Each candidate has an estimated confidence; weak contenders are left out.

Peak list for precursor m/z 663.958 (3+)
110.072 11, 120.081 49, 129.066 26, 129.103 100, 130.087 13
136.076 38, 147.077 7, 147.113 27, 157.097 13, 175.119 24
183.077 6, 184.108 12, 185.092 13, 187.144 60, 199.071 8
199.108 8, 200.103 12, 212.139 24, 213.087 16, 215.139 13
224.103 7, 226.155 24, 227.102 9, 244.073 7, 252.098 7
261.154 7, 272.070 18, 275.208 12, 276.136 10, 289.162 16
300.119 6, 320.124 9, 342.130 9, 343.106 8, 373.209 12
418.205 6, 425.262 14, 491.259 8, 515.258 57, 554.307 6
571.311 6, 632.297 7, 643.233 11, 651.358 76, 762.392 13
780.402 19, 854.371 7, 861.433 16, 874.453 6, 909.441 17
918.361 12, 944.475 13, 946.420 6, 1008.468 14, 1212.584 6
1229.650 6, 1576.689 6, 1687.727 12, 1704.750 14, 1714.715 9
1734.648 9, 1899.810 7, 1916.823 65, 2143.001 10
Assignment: M(ox)KPSGGGGDDYEEPEHLR - highly likely
Modifications: oxidation on M1 | Theoretical neutral mass: 1988.8534 Da | Cleavages seen: 8 of 17 | Precursor neutral mass: 1988.852 Da
Interpreted peaks: 175.119 -> y1, 425.262 -> y3, 554.307 -> y4, 651.358 -> y5, 780.402 -> y6, 909.441 -> y7, 1714.715 -> y16, 276.136 -> b2, 918.361 -> b10, 762.392 -> y6-H2O, 212.139 -> b2-CH4SO, 110.072 -> imm H, 136.076 -> imm Y

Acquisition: Species in the dataset: Spodoptera frugiperda and Trichoplusia ni. Conditions of this sample: strain: Sf21; material: cells; extract: tryptic peptides, high pH reversed-phase prefractionated; method: MaxQuant Andromeda peak list, HCD FTMS. Cleaved with trypsin. Fragments with a clear isotope pattern were recalculated as singly charged ions.